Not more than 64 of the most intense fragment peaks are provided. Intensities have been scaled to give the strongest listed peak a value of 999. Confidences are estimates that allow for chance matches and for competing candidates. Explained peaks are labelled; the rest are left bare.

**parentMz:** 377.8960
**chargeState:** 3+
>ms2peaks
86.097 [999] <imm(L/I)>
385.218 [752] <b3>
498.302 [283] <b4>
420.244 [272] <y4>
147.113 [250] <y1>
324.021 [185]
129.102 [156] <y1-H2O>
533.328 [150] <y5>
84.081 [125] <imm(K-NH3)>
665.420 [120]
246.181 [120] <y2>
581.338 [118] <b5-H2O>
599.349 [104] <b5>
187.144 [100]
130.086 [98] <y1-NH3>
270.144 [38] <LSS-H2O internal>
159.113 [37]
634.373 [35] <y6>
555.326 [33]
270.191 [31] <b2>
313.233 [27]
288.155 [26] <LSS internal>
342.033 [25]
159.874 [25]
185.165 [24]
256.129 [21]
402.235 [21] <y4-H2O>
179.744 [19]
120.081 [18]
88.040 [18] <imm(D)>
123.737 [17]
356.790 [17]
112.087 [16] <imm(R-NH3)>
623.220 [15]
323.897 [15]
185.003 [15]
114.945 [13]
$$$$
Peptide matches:
* RIDITLSSVK [confident, 99%]
Modified residues: none; Intensity explained: 83%; Bond coverage: 7 of 9; Taxon: Homo sapiens; Residues whose order the peaks leave open: R1-I2

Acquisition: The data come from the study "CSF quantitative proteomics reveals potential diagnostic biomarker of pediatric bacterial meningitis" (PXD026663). The sample derives from Homo sapiens. Conditions of this sample: material: cerebrospinal fluid. The sample was digested using trypsin. Acquisition was done on Q Exactive. Fragment m/z values are singly charged equivalents where a charge could be assigned, and as recorded otherwise.